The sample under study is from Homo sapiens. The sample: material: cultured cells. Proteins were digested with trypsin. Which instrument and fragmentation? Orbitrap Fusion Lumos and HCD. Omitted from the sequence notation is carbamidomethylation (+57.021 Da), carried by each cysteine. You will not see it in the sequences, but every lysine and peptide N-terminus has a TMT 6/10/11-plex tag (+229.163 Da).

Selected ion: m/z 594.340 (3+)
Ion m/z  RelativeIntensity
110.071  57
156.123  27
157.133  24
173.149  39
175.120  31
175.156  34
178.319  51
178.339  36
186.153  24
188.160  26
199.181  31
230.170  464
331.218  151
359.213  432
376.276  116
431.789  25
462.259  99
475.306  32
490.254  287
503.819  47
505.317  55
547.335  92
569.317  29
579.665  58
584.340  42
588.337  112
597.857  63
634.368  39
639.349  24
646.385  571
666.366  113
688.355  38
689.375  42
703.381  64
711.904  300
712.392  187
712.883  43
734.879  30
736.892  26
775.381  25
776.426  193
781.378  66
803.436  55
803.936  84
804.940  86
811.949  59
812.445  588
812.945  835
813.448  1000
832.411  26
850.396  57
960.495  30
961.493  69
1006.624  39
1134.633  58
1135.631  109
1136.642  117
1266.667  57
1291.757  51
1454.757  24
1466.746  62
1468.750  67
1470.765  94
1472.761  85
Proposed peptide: EMPTSGSKEK
Estimated probability: 99%
Mods: only the fixed ones
Elemental formula: C68[13C]12H136N15[15N]3O24S
Share of listed intensity explained: 39%
Cleavages seen: 9 of 9
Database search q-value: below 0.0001
Measured neutral mass: 1779.998 Da
Order taken from the database: none
Fragment assignments:
376.276,y1
505.317,y2
431.789,y3 2+
475.306,y4 2+
1006.624,y5
503.819,y5 2+
547.335,y6 2+
597.857,y7 2+
1291.757,y8
646.385,y8 2+
711.904,y9 2+
359.213,b1
490.254,b2
688.355,b4
775.381,b5
832.411,b6
703.381,b9 2+
331.218,a1
462.259,a2
588.337,p-H2O 3+
230.170,intact tag